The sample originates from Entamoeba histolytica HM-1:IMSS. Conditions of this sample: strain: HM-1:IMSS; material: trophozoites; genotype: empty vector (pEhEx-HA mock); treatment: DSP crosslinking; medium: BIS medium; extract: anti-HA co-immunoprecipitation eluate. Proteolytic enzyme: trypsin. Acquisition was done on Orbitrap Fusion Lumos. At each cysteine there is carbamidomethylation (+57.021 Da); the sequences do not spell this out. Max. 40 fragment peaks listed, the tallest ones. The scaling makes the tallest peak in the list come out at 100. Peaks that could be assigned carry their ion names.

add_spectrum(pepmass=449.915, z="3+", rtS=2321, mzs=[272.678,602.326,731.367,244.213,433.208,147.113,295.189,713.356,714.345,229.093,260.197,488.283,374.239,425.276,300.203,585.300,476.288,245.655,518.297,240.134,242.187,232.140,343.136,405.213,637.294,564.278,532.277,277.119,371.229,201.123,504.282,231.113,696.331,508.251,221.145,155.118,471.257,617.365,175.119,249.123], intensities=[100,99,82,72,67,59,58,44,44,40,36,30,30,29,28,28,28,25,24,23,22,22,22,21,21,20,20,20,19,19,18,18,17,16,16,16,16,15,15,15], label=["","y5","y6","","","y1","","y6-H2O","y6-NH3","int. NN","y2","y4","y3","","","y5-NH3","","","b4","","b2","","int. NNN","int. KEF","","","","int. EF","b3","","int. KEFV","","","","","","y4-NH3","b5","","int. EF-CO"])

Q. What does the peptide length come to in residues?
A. Length: 11 residues.

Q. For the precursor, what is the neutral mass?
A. Mass (neutral) 1346.723 Da, computed as (m/z − 1.00728) × 3.

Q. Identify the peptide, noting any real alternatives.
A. IKEFVENNNLK [99%]

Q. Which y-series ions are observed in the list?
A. y1, y2, y3, y4, y5 and y6.